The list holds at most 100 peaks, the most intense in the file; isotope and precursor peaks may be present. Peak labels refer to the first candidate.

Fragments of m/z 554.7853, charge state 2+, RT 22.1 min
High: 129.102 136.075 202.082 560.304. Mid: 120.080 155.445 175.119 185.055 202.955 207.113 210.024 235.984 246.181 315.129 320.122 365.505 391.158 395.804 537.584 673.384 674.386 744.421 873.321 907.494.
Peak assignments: 246.181: y2 +VK, 560.304: y5 +AQD, 673.384: y6 +I, 744.421: y7 +A, 907.494: y8 +Y, 202.082: b2 +SN, 129.102: y1-H2O, 185.055: b2-NH3, 315.129: int(AQD), 136.075: imm. Y, 674.386: y6 13C
Assignment: SNYAIAQDVK
Confidence: firm, 99%
Mods: none; Elemental formula: C48H77N13O17; Calculated mass: 1107.5560 Da; Precursor error: +0.0 ppm; Explained intensity: 64%; Bonds covered: 5 of 9; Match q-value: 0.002; Specificity: one end was not made by the enzyme

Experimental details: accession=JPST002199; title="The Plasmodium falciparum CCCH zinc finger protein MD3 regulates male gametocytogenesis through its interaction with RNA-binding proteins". Conditions of this sample: organism: Plasmodium falciparum. The sample was digested using trypsin. The experiment used HCD for fragmentation.